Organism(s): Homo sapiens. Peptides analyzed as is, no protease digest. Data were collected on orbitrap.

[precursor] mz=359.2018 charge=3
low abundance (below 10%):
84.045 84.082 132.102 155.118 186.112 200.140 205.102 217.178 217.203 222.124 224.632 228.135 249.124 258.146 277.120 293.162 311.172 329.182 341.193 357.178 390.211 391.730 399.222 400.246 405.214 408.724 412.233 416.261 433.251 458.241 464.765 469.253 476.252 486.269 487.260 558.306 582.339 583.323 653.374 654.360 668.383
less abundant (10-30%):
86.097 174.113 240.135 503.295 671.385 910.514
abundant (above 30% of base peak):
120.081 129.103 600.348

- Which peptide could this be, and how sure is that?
    FEKAPSRQI - 0.99

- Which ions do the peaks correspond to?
  120.08	immonium F
600.35	y5
671.39	y6
86.10	immonium L/I
503.30	y4
240.14	EK-H2O internal
910.51	y8-H2O
311.17	EKA-H2O internal
84.08	immonium K-NH3
329.18	EKA internal
476.25	b4
249.12	a2
583.32	y5-NH3
277.12	b2
416.26	y3
582.34	y5-H2O
400.25	y7(2+)
464.77	y8(2+)
132.10	y1
469.25	PSRQ internal
391.73	y7-NH3(2+)
258.15	EK internal
408.72	b7(2+)
654.36	y6-NH3
486.27	y4-NH3
653.37	y6-H2O
458.24	b4-H2O
200.14	KA internal
412.23	APSR internal
341.19	PSR internal
84.05	immonium E-H2O
405.21	b3

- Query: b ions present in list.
  b2, b3, b4 and b7.

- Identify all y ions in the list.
  y1, y3, y4, y5, y6, y7 and y8.

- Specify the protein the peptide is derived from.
  Mitochondrial fission regulator 1 (MTFR1, Q15390), residues 110 to 118.